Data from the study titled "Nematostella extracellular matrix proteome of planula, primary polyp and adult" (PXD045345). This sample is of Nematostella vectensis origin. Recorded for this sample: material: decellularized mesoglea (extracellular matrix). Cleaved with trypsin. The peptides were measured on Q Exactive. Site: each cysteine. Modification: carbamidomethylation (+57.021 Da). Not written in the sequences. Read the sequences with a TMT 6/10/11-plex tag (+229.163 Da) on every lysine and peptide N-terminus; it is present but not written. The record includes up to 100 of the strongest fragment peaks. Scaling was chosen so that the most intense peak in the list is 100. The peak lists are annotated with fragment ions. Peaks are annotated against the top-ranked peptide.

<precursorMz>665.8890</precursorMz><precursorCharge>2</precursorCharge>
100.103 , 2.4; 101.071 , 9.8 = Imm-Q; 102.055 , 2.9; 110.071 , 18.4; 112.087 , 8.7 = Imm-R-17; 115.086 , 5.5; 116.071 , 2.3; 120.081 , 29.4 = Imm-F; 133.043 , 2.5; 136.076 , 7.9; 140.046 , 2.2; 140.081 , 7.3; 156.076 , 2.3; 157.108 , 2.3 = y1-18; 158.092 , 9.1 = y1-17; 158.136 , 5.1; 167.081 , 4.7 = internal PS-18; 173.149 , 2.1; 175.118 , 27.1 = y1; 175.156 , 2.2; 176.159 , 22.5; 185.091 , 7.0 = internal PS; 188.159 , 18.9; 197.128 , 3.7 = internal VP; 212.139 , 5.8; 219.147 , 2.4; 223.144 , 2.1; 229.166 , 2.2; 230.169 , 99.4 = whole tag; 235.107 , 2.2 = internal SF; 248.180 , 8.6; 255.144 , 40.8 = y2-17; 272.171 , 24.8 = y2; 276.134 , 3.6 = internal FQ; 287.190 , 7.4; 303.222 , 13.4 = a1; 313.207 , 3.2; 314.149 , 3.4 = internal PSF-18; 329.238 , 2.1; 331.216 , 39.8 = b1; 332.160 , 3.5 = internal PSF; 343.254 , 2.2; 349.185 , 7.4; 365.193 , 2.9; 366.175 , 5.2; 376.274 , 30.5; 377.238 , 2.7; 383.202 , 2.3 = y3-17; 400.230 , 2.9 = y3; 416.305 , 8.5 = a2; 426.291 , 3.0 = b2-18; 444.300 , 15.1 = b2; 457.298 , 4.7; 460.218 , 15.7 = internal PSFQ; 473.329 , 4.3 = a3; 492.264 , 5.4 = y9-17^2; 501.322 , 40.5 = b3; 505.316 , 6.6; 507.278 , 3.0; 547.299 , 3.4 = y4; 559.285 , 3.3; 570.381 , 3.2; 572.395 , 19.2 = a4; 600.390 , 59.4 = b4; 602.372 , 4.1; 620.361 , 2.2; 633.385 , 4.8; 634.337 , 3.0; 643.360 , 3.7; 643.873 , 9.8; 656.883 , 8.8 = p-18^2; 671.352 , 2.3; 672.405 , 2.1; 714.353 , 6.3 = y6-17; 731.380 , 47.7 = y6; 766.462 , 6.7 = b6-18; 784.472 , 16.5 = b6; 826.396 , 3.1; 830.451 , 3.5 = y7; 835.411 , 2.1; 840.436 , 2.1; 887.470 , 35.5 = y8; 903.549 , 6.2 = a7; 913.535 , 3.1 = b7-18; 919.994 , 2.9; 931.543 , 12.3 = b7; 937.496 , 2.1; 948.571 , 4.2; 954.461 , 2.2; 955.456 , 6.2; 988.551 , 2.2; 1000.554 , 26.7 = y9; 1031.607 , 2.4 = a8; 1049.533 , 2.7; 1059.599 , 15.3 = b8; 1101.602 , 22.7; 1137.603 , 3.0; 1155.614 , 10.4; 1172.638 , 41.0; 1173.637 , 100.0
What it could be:
#1 TIGVPSFQPR	firm, 99%
Molecular formula: C58[13C]4H100N15[15N]O16 | Calculated monoisotopic mass: 1329.7608 Da | Error: +2.0 ppm | Cleavages seen: 8 of 9 | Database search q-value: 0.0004 | Protein: Uncharacterized protein (NEMVEDRAFT_v1g241554, A7RYG1) | Order not fixed by the main ion series: P5-S6